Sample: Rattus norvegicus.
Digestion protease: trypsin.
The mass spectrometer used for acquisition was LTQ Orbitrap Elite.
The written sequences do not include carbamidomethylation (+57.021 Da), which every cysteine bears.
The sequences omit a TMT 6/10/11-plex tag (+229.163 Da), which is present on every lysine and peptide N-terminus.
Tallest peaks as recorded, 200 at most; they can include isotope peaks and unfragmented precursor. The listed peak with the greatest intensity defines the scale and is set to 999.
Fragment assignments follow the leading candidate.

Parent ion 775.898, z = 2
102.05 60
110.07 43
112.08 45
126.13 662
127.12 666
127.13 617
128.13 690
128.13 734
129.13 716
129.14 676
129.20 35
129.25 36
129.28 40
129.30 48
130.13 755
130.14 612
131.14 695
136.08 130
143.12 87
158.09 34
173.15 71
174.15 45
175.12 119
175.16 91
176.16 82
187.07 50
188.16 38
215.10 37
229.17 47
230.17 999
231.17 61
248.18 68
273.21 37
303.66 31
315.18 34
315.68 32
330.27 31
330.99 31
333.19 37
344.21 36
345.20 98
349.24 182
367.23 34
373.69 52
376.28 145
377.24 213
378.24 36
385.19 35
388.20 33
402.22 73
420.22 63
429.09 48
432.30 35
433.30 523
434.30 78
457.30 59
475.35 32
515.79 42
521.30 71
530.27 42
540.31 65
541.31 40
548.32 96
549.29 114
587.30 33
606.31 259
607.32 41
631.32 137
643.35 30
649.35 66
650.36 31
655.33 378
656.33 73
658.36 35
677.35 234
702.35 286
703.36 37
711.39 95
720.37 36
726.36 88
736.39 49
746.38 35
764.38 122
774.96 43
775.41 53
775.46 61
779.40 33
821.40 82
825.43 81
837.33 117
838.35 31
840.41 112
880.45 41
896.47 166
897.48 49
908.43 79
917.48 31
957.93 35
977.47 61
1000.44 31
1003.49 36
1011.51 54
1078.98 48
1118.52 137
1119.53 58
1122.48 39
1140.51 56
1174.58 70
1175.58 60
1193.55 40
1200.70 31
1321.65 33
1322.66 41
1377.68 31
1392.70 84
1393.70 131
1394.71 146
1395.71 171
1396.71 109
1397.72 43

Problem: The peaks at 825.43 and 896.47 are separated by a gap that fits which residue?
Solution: The observed gap, 71.04, agrees with the residue mass of alanine (A), 71.04.

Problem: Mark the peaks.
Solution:
ion	m/z
y1	376.28
y2	433.30
y3	548.32
y4	711.39
y5	825.43
y6	896.47
b1	377.24
b2	540.31
b3	655.33
b4	726.36
b5	840.41
a1	349.24
Y immonium	136.08
cleaved tag	230.17
reporter ion	126.13
reporter ion	127.12
reporter ion	127.13
reporter ion	128.13
reporter ion	128.13
reporter ion	129.13
reporter ion	129.14
reporter ion	130.13
reporter ion	130.14
reporter ion	131.14
cleaved tag isotope	231.17
b1 isotope	378.24
y2 isotope	434.30
b2 isotope	541.31
b3 isotope	656.33

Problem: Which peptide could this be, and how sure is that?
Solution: FYDANYDGK (prob. 99%)

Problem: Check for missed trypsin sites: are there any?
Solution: No.